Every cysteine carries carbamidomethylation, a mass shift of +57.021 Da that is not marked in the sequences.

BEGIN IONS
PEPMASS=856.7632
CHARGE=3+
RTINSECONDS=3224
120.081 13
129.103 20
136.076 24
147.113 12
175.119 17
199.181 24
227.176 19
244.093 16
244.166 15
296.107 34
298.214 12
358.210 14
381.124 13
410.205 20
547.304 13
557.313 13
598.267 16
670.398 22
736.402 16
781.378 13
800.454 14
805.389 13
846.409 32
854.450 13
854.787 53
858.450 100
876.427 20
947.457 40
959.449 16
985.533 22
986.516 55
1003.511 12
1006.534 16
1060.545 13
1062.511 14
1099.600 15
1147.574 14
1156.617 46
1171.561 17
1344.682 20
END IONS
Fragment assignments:
Imm-F	120.081
Imm-Y	136.076
y1	175.119
a2	199.181
b2	227.176
b3	298.214
y6	736.402
y21+++	781.378
y9	1006.534
y21++	1171.561
Ranking: {"LLAFGADKDMEDKQGNVALDYVR": 0.90}
Formula: C112H178N30O37S | Calculated monoisotopic mass: 2567.2690 Da | Error: -0.5 ppm | Intensity explained: 19% | Bond coverage: 5 of 22 | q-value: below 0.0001 | Measured neutral mass: 2567.268 Da | Order taken from the database: F4-Q14, G15-V17, A18-V22

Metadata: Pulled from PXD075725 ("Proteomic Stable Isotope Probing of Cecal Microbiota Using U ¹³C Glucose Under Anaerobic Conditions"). Recorded for this sample: organism: mouse cecal microbiota; treatment: 100% U-13C glucose labelling; medium: deoxygenated M9 medium with 0.3 g/L sodium thioglycolate; setting: anaerobic incubation. The proteins underwent trypsin digestion. Run on Orbitrap Fusion Lumos, fragmented with HCD.